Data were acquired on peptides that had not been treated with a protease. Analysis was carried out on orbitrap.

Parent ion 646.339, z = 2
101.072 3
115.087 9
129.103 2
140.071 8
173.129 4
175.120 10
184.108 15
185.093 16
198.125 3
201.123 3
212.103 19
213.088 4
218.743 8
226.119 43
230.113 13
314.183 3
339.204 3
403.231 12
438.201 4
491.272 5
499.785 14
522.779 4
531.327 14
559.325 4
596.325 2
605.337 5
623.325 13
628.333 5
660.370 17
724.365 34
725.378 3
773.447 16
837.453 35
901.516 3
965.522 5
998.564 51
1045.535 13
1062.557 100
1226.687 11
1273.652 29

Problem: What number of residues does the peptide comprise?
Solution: 11 residues.

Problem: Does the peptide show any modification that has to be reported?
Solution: Yes: oxidation on M10.

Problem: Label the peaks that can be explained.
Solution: y1 (175.12), y5 (623.33), y6 (724.37), y7 (837.45), y8 (965.52), y9 (1062.56), b2 (230.11), y5-64 (559.33), y6-64 (660.37), y8-64 (901.52), y9-64 (998.56), y9-17 (1045.54), y9-18^2 (522.78), b2-18 (212.10), b2-17 (213.09), b4-17 (438.20), a1 (101.07), PQ-28 internal (198.13), PQ internal (226.12), PQL internal (339.20), PQLTST internal (628.33)

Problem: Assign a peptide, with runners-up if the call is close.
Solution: QTPQLTSTIM(+15.99)R
Probability correct: 99%